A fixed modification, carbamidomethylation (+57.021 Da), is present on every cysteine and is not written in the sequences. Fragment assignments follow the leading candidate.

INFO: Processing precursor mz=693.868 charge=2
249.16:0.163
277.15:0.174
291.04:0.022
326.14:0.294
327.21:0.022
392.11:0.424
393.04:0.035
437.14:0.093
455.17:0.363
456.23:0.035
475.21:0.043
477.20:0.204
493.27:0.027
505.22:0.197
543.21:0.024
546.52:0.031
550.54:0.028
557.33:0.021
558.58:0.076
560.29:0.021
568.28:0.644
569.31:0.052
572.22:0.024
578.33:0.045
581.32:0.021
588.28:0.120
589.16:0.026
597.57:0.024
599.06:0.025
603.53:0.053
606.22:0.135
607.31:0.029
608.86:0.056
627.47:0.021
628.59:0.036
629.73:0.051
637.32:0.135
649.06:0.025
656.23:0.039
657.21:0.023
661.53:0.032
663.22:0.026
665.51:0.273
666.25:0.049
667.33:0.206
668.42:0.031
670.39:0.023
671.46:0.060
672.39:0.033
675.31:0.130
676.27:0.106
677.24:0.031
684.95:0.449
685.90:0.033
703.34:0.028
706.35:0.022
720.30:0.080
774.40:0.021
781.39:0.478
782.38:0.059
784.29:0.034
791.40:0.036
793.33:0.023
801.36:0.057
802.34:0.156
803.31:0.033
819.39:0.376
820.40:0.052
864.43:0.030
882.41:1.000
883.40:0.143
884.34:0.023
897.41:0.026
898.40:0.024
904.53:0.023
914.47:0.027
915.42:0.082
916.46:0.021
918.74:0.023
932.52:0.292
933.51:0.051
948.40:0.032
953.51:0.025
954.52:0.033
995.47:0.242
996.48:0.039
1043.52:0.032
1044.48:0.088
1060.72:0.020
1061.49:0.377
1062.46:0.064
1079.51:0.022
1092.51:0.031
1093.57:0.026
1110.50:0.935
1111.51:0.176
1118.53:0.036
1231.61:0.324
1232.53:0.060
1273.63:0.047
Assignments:
- 326.14: y3
- 455.17: y4
- 568.28: y5
- 667.33: y6
- 781.39: y7
- 882.41: y8
- 995.47: y9
- 1110.50: y10
- 1273.63: y11
- 637.32: y11^2+
- 277.15: b2
- 392.11: b3
- 505.22: b4
- 606.22: b5
- 720.30: b6
- 819.39: b7
- 932.52: b8
- 1061.49: b9
- 1118.53: b10
- 1231.61: b11
- 437.14: y4-H2O
- 864.43: y8-H2O
- 1092.51: y10-H2O
- 588.28: b5-H2O
- 703.34: b6-NH3
- 801.36: b7-H2O
- 802.34: b7-NH3
- 914.47: b8-H2O
- 915.42: b8-NH3
- 1043.52: b9-H2O
- 1044.48: b9-NH3
- 249.16: a2
- 477.20: a4
- 578.33: a5
- 791.40: a7
- 684.95: parent-H2O^2+
- 393.04: b3 13C
- 456.23: y4 13C
- 569.31: y5 13C
- 589.16: b5-H2O 13C
- 607.31: b5 13C
- 668.42: y6 13C
- 782.38: y7 13C
- 803.31: b7-NH3 13C
- 820.40: b7 13C
- 883.40: y8 13C
- 916.46: b8-NH3 13C
- 933.51: b8 13C
- 996.48: y9 13C
- 1062.46: b9 13C
- 1111.51: y10 13C
- 1232.53: b11 13C
Best match: IYDITNVLEGIH - 99%
Formula: C63H99N15O20 | Calculated mass: 1385.7191 Da | Share of listed intensity explained: 83% | Bonds covered: 11 of 11 | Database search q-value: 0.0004 | Observed mass: 1385.721 Da | Peptide ends: one end was not made by the enzyme

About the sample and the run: Conditions of this sample: run type: standard; material: synthetic tryptic peptide pool. Fragmentation: CID; instrument: Orbitrap Fusion ETD. MS2 resolution: low (0.5 m/z tolerance). Source: synthetic peptides.